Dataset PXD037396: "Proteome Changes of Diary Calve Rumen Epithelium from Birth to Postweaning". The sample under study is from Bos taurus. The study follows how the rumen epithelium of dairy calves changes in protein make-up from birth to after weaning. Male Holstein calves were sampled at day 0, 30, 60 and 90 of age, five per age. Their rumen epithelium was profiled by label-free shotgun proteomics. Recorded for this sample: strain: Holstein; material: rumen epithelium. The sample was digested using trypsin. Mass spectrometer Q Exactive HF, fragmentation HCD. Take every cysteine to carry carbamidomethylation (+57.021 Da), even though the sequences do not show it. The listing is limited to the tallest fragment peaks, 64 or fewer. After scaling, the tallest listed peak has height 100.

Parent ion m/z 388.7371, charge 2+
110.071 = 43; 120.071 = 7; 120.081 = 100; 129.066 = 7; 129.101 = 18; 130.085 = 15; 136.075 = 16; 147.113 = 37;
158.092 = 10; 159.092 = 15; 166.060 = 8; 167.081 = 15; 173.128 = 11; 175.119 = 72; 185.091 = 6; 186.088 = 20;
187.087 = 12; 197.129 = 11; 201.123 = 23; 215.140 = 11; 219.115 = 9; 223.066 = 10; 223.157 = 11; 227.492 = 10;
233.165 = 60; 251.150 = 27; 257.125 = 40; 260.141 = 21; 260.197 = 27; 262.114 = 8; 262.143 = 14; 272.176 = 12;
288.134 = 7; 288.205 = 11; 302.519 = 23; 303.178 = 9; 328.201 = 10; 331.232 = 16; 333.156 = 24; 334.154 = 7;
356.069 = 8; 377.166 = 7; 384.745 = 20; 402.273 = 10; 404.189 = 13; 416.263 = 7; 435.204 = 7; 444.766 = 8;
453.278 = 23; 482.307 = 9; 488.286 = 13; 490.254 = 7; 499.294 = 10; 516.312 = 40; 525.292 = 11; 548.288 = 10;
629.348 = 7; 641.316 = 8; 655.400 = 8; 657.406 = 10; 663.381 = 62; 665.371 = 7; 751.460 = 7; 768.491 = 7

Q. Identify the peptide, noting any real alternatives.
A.
1. IFNAALK 0.99

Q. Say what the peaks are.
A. 120.081 -> imm(F), 129.101 -> y1-H2O, 130.085 -> y1-NH3, 147.113 -> y1, 233.165 -> a2, 257.125 -> internal NAA, 260.197 -> y2, 331.232 -> y3, 333.156 -> internal FNA, 402.273 -> y4, 499.294 -> y5-NH3, 516.312 -> y5, 663.381 -> y6

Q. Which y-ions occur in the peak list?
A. y1, y2, y3, y4, y5 and y6.

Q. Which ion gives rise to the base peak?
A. m/z 120.081 is identified as imm(F), representing the immonium ion of phenylalanine.

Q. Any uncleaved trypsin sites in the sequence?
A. No, none.

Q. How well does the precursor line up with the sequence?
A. The mass error is +0.5 ppm, as the calculated m/z is 388.7369.